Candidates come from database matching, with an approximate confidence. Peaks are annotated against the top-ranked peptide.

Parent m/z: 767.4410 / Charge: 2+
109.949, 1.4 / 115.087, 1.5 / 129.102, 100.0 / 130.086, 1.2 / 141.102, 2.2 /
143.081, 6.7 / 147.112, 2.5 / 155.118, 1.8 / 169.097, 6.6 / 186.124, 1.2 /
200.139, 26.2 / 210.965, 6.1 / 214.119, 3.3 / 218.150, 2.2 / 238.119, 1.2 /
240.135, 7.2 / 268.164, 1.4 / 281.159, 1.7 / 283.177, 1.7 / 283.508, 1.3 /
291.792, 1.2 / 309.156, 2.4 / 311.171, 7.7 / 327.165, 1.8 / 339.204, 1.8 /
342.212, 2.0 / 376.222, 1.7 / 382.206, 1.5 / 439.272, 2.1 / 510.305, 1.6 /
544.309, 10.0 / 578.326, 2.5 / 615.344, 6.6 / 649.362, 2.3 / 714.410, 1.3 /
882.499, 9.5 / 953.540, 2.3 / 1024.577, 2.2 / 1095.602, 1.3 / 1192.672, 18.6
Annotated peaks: {"y1": 147.112, "y2": 218.150, "y4": 376.222, "y6": 544.309, "y7": 615.344, "y8": 714.410, "y10": 882.499, "y11": 953.540, "y12": 1024.577, "y13": 1095.602, "y14": 1192.672, "b2": 143.081, "b3": 214.119, "b4": 342.212, "b5": 439.272, "b6": 510.305, "y1-18": 129.102, "y1-17": 130.086, "y2-18": 200.139, "a2": 115.087, "a3": 186.124, "PAA internal": 240.135, "PAV internal": 268.164, "PAAA internal": 311.171, "APAS internal": 327.165, "APAV internal": 339.204}
Assignment: AAAKPAAAPAVAPASAAK (prob. 99%)
Calculated mass: 1532.8675 Da | Error: -0.0 ppm | Share of listed intensity explained: 87% | From protein: Histone (H16_A3178, Q0K6W8) | Protein positions: 156-173 | Taxon: Cupriavidus necator

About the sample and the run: The sample was obtained from Cupriavidus necator H16. The sample: strain: Re2058/pCB113 (derived from H16); material: promoter pull-down eluate from crude protein extract; medium: mineral salts medium with canola oil and urea; treatment: promoter DNA pull-down. The protease here was trypsin. Analysis was carried out on Q Exactive HF. These are deconvoluted peaks, so an ion of higher charge, the precursor included, can appear at its 1+ m/z.